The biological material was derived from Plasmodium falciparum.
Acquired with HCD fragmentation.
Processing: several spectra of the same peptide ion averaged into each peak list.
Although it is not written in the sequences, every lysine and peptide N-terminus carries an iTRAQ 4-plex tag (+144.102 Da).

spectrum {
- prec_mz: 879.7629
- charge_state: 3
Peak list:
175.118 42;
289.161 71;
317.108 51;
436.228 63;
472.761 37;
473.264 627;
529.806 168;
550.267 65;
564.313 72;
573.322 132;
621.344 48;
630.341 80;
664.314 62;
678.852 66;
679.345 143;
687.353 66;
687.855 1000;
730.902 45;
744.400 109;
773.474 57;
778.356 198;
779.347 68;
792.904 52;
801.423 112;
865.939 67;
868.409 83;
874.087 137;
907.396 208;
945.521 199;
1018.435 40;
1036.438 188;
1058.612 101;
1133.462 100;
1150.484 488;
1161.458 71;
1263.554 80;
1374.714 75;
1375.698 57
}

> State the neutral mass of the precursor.
A neutral mass of 2636.267 Da follows from (m/z − 1.00728) × 3.

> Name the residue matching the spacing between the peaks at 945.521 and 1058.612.
A gap of 113.091 fits leucine or isoleucine (L/I), residue mass 113.084.

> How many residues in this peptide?
Residues: 20.

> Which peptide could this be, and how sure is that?
KLNEGDISNDINEENNNFNR
Reliability: 99%

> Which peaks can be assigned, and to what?
175.118 y1 | 289.161 y2 | 317.108 int(SND) | 436.228 y3 | 473.264 b6^2 | 529.806 b7^2 | 550.267 y4 | 564.313 b8-H2O^2 | 573.322 b8^2 | 621.344 b9-H2O^2 | 630.341 b9^2 | 664.314 y5 | 678.852 b10-H2O^2 | 679.345 b10-NH3^2 | 687.855 b10^2 | 744.400 b11^2 | 773.474 b4 | 778.356 y6 | 779.347 y6+i | 792.904 b12-NH3^2 | 801.423 b12^2 | 865.939 b13^2 | 874.087 precursor-NH3^3 | 907.396 y7 | 945.521 b6 | 1018.435 y8-H2O | 1036.438 y8 | 1058.612 b7 | 1133.462 y9-NH3 | 1150.484 y9 | 1263.554 y10 | 1374.714 b10 | 1375.698 b10+i

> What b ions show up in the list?
b4, b6, b7, b8, b9, b10, b11, b12 and b13.

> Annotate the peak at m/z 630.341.
m/z 630.341 is assigned as b9^2, that is, the first 9 residues (KLNEGDISN), charge 2+.